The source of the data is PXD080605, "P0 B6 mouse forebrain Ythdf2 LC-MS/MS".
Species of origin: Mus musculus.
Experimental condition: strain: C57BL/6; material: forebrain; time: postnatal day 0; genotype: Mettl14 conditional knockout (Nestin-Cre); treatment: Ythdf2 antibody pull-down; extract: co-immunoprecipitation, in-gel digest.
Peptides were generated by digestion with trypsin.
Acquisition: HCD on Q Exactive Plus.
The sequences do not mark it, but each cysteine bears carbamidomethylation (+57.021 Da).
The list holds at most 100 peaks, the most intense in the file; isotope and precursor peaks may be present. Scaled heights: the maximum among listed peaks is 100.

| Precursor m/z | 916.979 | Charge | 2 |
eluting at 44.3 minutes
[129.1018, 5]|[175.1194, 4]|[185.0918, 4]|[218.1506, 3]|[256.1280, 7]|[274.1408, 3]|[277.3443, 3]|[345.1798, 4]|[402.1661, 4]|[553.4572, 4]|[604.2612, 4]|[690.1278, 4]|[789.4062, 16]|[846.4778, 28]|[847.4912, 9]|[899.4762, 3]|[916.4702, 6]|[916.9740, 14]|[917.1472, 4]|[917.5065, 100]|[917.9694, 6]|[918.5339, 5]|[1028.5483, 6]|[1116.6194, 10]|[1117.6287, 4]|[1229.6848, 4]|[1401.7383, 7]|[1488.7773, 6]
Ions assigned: [(218.1506, "y2"), (846.4778, "y8"), (1116.6194, "y11"), (1229.6848, "y12"), (1401.7383, "y14"), (1488.7773, "y15"), (274.1408, "b3"), (345.1798, "b4"), (604.2612, "b7"), (129.1018, "y1-H2O"), (1028.5483, "y10-NH3"), (185.0918, "b2-H2O"), (256.1280, "b3-H2O"), (1117.6287, "y11 13C")]
Possible peptides:
#1 TTAASGDLAQAPGAFKQAK | good, 90%
Theoretical neutral mass: 1831.9428 Da; Intensity explained: 34%; Cleavages seen: 7 of 18; Taxon: Mus musculus; Residues whose order the peaks leave open: T1-A3, G6-D7, A9-A11, P12-Q17, A18-K19